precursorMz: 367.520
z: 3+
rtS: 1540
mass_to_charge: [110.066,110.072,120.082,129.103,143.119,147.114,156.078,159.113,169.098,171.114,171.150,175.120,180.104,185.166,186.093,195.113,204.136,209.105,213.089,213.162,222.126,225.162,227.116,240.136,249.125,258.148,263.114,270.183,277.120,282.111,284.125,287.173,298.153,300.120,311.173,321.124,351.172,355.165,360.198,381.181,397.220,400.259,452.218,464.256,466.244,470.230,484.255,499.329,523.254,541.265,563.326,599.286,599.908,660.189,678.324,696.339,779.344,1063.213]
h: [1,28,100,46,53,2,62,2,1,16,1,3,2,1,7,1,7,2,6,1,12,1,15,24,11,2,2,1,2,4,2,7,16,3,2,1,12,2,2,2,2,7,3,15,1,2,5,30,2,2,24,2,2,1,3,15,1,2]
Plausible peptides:
1) FEKPDSVAAH - 0.99
Molecular formula: C49H73N13O16 | Cleavages seen: 8 of 9 | Protein's organism: Homo sapiens | Observed mass: 1099.538 Da
Fragment ions:
156.078: y(1)
227.116: y(2)
298.153: y(3)
397.220: y(4)
484.255: y(5)
599.286: y(6)
696.339: y(7)
277.120: b(2)
209.105: y(2)-H2O
466.244: y(5)-H2O
678.324: y(7)-H2O
249.125: a(2)
143.119: VA-CO internal
171.114: VA internal
213.089: PD internal
240.136: EK-H2O internal
258.148: EK internal
282.111: PDS-H2O internal
300.120: PDS internal
470.230: EKPD internal
541.265: PDSVAA internal
110.072: imm H
120.082: imm F

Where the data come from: organism=Homo sapiens. Peptides were fragmented with HCD.